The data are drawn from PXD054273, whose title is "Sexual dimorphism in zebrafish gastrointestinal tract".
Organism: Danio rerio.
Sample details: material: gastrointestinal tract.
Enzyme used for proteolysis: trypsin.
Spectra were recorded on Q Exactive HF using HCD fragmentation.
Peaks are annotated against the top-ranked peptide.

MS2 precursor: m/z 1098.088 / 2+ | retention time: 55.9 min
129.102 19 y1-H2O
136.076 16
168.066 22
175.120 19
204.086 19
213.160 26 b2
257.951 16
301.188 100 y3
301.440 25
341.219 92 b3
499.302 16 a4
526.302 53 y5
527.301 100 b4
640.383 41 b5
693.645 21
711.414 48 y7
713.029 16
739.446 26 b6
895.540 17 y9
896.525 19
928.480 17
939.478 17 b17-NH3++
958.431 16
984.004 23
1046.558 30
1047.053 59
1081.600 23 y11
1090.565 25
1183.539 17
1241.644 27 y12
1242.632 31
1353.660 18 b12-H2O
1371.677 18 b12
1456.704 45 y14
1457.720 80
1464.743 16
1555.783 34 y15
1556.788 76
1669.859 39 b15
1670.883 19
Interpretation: LVQWIVSQC(cam)GEAIGKPQPGK
Est. probability: 99%
Mods: carbamidomethylation on C9 | Theoretical neutral mass: 2194.1569 Da | Intensity explained: 57% | Organism: Danio rerio